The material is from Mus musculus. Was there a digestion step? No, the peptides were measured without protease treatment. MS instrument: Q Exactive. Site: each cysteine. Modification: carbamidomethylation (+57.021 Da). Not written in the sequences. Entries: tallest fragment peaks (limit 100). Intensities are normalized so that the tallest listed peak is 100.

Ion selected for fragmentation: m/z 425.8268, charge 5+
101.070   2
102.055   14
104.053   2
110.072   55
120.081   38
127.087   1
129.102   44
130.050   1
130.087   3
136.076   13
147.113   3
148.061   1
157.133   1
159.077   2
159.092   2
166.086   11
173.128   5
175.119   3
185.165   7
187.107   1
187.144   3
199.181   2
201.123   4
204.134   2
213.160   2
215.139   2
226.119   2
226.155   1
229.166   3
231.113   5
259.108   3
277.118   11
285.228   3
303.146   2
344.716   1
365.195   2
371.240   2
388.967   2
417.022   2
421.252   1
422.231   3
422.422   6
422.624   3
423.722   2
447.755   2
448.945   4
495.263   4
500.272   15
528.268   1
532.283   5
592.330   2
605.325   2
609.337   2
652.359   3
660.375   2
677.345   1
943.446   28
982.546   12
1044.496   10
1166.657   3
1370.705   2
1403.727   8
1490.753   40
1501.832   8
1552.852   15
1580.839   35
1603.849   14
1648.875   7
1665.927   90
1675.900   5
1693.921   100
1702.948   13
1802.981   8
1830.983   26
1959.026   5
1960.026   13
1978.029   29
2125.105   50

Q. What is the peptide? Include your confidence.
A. {"YRAHSRGDTVARPLLHEF": "99%"}

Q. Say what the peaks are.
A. 166.086 y1, 982.546 y8, 528.268 b4, 943.446 b8, 1044.496 b9, 1370.705 b12, 1580.839 b14, 1693.921 b15, 1830.983 b16, 1960.026 b17, 277.118 y2-H2O, 303.146 b2-NH3, 677.345 b12-NH3++, 1675.900 b15-H2O, 500.272 a4, 1552.852 a14, 1665.927 a15, 1802.981 a16, 422.422 precursor-NH3^5, 2125.105 precursor, 173.128 internal TV-CO, 201.123 internal TV, 102.055 Imm-E, 110.072 Imm-H, 120.081 Imm-F, 136.076 Imm-Y, 422.624 precursor-NH3^5 isotope

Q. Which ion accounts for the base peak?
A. For m/z 1693.921, the assignment is b15: the first 15 residues (YRAHSRGDTVARPLL), charge 1+.

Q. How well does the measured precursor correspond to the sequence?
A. We calculate m/z 425.8268, so the error is 0.0 ppm.

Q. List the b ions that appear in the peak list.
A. b4, b8, b9, b12, b14, b15, b16 and b17.